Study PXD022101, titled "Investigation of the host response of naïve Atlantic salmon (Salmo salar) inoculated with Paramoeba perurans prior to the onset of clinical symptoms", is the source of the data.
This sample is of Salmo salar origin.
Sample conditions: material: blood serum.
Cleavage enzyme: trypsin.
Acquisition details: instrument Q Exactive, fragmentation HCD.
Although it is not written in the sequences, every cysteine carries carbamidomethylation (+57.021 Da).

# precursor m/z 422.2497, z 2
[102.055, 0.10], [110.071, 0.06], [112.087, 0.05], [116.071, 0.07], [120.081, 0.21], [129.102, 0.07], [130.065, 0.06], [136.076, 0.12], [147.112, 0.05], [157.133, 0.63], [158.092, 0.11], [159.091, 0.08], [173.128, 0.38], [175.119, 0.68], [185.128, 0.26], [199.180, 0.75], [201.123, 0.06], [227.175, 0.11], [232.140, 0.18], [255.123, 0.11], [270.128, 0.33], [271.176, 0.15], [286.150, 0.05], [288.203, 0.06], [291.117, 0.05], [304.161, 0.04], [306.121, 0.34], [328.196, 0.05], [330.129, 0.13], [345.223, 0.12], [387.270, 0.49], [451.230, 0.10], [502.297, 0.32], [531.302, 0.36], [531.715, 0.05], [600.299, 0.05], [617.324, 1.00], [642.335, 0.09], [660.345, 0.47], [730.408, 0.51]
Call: ILDDVLR, probability 99%
Formula: C37H66N10O12
Mass error: -1.6 ppm
Intensity explained: 49%
Bond coverage: 6 of 6
Precursor neutral mass: 842.485 Da
Order taken from the database: none
Peak assignments:
imm. R-NH3: 112.087
y1-NH3: 158.092
y1: 175.119
a2: 199.180
b2: 227.175
y2-NH3: 271.176
y2: 288.203
int(DDV): 330.129
y3: 387.270
y4: 502.297
y5-NH3: 600.299
y5: 617.324
y6: 730.408